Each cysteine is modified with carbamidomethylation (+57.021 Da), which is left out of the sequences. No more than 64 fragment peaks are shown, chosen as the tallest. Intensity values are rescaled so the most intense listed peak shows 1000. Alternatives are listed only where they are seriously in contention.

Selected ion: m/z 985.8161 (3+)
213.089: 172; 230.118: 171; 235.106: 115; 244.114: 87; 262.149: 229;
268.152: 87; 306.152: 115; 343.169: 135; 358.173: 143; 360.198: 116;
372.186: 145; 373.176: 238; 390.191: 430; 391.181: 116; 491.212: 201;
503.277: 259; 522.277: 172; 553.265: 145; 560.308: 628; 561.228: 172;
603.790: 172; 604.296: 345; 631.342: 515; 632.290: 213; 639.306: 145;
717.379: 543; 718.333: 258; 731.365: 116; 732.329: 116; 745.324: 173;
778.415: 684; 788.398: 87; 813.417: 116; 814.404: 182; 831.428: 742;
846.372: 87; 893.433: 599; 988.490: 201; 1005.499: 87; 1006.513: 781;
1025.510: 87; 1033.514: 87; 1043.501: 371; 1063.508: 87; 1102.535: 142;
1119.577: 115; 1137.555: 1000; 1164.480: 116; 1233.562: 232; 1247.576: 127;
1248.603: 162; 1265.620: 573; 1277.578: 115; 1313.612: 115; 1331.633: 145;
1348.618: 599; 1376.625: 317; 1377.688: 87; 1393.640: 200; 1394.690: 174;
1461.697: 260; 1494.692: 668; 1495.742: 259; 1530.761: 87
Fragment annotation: 213.09 is PD internal, 235.11 is YA internal, 262.15 is y_2+, 358.17 is TQQ internal, 372.19 is y_3-H2O+, 373.18 is y_3-NH3+, 390.19 is y_3+, 491.21 is LTM[Oxidation]E internal, 503.28 is y_4+, 560.31 is y_5+, 604.30 is b_5+, 631.34 is y_6+, 717.38 is b_6+, 778.42 is y_7+, 813.42 is b_7-H2O+, 814.40 is b_7-NH3+, 831.43 is b_7+, 893.43 is y_8+, 988.49 is y_9-H2O+, 1005.50 is y_18-H2O++, 1006.51 is y_9+, 1025.51 is b_9-H2O+, 1043.50 is b_9+, 1119.58 is y_10-H2O+, 1137.56 is y_10+, 1247.58 is y_11-H2O+, 1248.60 is y_11-NH3+, 1265.62 is y_11+, 1277.58 is b_11+, 1331.63 is b_12-NH3+, 1348.62 is b_12+, 1376.63 is y_12-NH3+, 1393.64 is y_12+, 1461.70 is b_13+, 1494.69 is y_13+
Call: LLTM[Oxidation]EINPDYAAITQQMLDFAGLQDK (prob. 0.99)
Theoretical neutral mass: 2954.4405 Da; Cleavages seen: 18 of 25; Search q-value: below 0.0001

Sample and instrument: The digesting enzyme was trypsin.